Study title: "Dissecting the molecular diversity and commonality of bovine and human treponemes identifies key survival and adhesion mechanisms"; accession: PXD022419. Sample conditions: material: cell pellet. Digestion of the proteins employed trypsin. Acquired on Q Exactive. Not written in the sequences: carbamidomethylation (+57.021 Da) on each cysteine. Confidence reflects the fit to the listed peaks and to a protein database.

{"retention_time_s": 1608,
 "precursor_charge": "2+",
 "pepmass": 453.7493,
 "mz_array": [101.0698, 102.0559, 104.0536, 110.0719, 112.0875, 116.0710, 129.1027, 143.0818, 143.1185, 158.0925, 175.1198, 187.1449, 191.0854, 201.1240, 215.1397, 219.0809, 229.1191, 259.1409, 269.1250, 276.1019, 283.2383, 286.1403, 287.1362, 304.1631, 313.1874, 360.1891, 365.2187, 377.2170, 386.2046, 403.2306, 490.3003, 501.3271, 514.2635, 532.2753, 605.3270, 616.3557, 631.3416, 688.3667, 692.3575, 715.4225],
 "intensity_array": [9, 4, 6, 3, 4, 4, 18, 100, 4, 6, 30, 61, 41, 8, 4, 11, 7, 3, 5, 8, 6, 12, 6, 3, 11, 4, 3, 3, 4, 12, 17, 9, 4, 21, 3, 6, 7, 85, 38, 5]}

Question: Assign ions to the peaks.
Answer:
- 175.1198: y_1
- 377.2170: y_3
- 490.3003: y_4
- 605.3270: y_5
- 692.3575: y_6
- 403.2306: y_7++
- 215.1397: b_2
- 631.3416: b_6
- 158.0925: y_1-NH3
- 259.1409: y_2-NH3
- 360.1891: y_3-NH3
- 187.1449: a_2
- 112.0875: imm. R-NH3

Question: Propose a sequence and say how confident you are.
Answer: TISDITTR
Certainty: firm
Close rivals: none close

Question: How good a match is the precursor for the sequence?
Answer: That is an error of +2.5 ppm, since the calculated m/z is 453.7482.